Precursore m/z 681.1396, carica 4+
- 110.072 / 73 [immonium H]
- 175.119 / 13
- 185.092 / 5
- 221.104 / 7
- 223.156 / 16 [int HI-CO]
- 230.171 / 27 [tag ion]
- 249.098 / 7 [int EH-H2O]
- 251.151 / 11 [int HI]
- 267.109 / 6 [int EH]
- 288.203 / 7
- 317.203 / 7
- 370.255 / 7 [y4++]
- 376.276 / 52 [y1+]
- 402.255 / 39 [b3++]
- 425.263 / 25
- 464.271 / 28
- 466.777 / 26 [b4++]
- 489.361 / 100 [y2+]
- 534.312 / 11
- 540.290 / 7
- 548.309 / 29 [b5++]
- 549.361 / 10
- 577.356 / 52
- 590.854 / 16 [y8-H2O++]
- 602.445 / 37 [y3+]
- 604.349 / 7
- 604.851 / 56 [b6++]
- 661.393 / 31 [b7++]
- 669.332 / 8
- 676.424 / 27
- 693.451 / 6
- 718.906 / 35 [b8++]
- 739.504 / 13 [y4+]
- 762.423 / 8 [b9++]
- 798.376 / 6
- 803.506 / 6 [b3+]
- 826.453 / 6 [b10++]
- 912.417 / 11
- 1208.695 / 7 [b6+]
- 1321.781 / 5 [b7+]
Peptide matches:
1. (tmt)-TK(tmt)DEYLIN(deam)SQTTEHIIK(tmt) 0.98
Modified residues: a TMT 6/10/11-plex tag on the N-terminus, a TMT 6/10/11-plex tag on K2, deamidation on N8 and a TMT 6/10/11-plex tag on K17 | Elemental formula: C113[13C]12H204N25[15N]3O38 | Precursor error: +3.2 ppm | Cleavages seen: 12 of 16 | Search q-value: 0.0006 | Precursor neutral mass: 2720.529 Da

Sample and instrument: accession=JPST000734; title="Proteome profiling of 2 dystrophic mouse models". Species: Mus musculus. Recorded for this sample: strain: C57BL/6 background; material: tibialis anterior muscle; health: mixed: healthy and Duchenne muscular dystrophy models; time: 80 weeks of age; multiplexed genotypes: wild type, mdx, mdx52 (3 mice each); fraction: IEF fraction 62. The peptides result from digestion with trypsin. Instrument: Q Exactive; fragmentation: HCD.